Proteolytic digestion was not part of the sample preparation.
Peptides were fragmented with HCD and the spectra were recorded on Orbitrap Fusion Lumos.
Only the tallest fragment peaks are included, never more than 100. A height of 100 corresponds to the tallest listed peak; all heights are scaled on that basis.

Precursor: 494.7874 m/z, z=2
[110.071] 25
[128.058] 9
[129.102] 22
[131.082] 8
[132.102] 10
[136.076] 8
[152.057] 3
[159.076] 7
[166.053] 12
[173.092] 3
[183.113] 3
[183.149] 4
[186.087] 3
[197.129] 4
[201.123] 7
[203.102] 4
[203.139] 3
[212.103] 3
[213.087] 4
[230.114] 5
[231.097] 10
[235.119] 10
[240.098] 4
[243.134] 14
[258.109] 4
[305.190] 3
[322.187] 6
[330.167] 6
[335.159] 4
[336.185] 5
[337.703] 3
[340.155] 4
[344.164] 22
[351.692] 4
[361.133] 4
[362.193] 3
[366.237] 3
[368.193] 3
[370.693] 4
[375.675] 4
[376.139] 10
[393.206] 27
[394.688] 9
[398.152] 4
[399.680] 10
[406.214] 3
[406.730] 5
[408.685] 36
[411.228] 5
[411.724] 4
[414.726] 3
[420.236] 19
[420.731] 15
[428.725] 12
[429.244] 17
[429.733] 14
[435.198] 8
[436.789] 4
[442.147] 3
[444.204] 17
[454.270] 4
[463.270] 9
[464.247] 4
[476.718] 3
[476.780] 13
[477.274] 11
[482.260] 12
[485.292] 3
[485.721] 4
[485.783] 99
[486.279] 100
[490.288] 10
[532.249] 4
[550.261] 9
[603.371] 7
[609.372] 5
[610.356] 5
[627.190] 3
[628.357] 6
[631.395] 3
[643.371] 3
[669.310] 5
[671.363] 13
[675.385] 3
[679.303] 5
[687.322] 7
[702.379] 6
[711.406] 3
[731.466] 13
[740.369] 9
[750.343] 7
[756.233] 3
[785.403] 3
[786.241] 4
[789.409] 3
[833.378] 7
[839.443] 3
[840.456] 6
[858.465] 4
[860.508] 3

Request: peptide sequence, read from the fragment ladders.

With a charge of 2+, the precursor at m/z 494.7874 amounts to 987.560 Da as a neutral molecule.

For the y series, read from the C-terminus and start from water plus a proton (19.018):
y1 132.102: +113.084 = L/I
y3 362.193: +230.091 = a gap, perhaps E + T, or M + V
y4 490.288: +128.095 = K
y5 603.371: +113.083 = L/I
y6 731.466: +128.095 = K
y7 860.508: +129.042 = E
Last y -> MH+ (whole peptide): 128.06 = Q

These steps get as far as QEKLK(230.091 Da)L, leaving the gaps open. Any L could be I.

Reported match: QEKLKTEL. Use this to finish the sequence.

- TE: calculated 230.090, observed 230.091
Peptide mass: 987.560 Da (calculated).

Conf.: very strong, 99%
Ions assigned: 486.28 (precursor-NH3++), 485.78 (precursor-H2O++), 420.24 (b7-H2O++), 429.24 (b7++), 420.73 (b7-NH3++), 243.13 (y2-H2O), 731.47 (y6), 482.26 (b4-NH3), 132.10 (y1), 490.29 (y4), 603.37 (y5), 610.36 (b5-NH3), 609.37 (b5-H2O), 230.11 (a2), 240.10 (b2-H2O), 258.11 (b2), 366.24 (y6++), 368.19 (b3-H2O), 362.19 (y3), 305.19 (b5-H2O++), 711.41 (b6-NH3), 860.51 (y7)